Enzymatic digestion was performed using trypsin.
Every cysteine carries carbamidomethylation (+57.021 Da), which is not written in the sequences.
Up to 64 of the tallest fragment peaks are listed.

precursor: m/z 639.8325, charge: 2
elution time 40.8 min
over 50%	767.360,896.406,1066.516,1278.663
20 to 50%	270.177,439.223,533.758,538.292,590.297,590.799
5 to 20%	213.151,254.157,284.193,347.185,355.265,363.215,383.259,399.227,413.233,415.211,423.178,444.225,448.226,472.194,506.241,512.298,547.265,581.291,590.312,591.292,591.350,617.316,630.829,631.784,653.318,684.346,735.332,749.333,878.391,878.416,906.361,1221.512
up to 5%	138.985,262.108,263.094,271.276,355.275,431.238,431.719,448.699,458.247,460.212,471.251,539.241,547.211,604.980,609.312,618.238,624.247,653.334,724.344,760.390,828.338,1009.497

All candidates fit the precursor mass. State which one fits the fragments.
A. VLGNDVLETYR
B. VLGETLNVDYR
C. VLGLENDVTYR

Select C (VLGLENDVTYR). Count the b and y ions that match: 7 for A, 6 for B and 12 for C.

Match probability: 99%
Annotation:
mz,ion
439.223,y3
538.292,y4
653.318,y5
767.360,y6
896.406,y7
448.699,y7 2+
1009.497,y8
1066.516,y9
533.758,y9 2+
590.297,y10 2+
270.177,b3
383.259,b4
512.298,b5
878.391,y7-H2O
581.291,y10-H2O 2+
609.312,b6-NH3
724.344,b7-NH3
355.265,a4
630.829,prec-H2O 2+
284.193,int. LGL
413.233,int. LGLE
590.799,y10 2+ 13C